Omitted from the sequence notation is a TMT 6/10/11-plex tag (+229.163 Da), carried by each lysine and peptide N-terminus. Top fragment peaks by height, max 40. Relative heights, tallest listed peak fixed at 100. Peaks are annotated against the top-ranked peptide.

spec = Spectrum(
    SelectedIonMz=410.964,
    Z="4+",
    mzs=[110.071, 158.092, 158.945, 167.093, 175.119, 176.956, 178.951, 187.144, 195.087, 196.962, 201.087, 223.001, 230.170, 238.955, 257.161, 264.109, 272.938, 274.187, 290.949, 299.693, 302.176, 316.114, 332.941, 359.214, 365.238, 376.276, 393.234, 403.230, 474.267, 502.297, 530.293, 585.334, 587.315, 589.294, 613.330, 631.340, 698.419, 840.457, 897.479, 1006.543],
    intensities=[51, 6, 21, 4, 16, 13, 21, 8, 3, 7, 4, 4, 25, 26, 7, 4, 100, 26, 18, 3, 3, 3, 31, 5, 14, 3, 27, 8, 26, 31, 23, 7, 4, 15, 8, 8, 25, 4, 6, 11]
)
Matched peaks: 175.119 = y1 +R, 274.187 = y2 +V, 403.230 = y3 +E, 474.267 = y4 +A, 589.294 = y5 +N[+0.9840], 393.234 = b1 +Y, 530.293 = b2 +H, 631.340 = b3 +T, 158.092 = y1-NH3, 257.161 = y2-NH3, 613.330 = b3-H2O, 840.457 = b5-H2O, 897.479 = b6-H2O, 365.238 = a1, 502.297 = a2, 167.093 = internal GH-CO, 195.087 = internal GH, 201.087 = internal AE, 316.114 = internal N[+0.9840]AE, 110.071 = imm(H), 230.170 = intact tag
Match: YHTINGHN[+0.9840]AEVR
Estimated probability: 0.95
Other possibilities: nothing close
Modified residues: deamidation on N8
Formula: C68[13C]4H110N21[15N]O22
Calculated monoisotopic mass: 1639.8270 Da
Share of listed intensity explained: 50%
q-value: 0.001
Source protein: Heterogeneous nuclear ribonucleoproteins A2/B1 (HNRNPA2B1, A0A8C0QGK5)
Organism: Canis lupus
Residues whose order the peaks leave open: I4-H7

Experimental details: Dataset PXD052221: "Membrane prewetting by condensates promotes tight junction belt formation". The origin of the sample is Canis lupus familiaris. Sample details: strain: MDCK-II. Protease: trypsin. The mass spectrometer used for acquisition was Orbitrap Fusion Lumos.